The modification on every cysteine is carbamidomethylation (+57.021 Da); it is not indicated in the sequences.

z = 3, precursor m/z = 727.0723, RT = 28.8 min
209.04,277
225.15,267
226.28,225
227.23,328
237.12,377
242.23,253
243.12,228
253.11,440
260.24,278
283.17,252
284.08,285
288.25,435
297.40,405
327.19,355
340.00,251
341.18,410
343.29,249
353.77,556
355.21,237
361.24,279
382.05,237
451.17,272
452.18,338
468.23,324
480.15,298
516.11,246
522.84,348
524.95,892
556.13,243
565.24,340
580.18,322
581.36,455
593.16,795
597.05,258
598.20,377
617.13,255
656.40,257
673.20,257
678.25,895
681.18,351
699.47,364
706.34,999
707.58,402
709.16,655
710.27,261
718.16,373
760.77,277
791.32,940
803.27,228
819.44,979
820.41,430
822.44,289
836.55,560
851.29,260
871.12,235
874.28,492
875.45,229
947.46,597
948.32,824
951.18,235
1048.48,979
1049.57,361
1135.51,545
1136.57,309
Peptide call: RLHSVIIKPSPENQEYIR
Match confidence: high, 99%
Share of listed intensity explained: 35% | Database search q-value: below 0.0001 | Source protein: tRNA uridine 5-carboxymethylaminomethyl modification enzyme MnmG (mnmG, P25812) | Protein positions: 479-496 | Protein's organism: Bacillus subtilis | Measured neutral mass: 2178.195 Da | Order not shown by the fragments: R1-V5, P11-E12, N13-Q14, I17-R18
Labelled peaks: [(242.23, "a2"), (253.11, "b2-NH3"), (288.25, "y2"), (297.40, "b5++"), (353.77, "b6++"), (451.17, "y3"), (522.84, "b9++"), (580.18, "y4"), (617.13, "y10++"), (681.18, "y11++"), (706.34, "b6"), (819.44, "b7"), (820.41, "b7 isotope"), (822.44, "y6"), (947.46, "b8"), (1048.48, "y8"), (1049.57, "y8 isotope"), (1135.51, "y9"), (1136.57, "y9 isotope")]

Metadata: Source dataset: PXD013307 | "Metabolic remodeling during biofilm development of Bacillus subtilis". Sample species: Bacillus subtilis subsp. subtilis NCIB 3610 = ATCC 6051 = DSM 10. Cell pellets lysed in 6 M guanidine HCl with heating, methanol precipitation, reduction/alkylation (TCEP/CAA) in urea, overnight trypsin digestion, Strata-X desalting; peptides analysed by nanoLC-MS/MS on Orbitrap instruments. Recorded for this sample: strain: NCIB 3610; material: pellicle biofilm cells; time: 28 h. Proteins were cut into peptides with trypsin. MS/MS fragmentation: HCD. The fragment scans are low resolution (about ±0.5 m/z).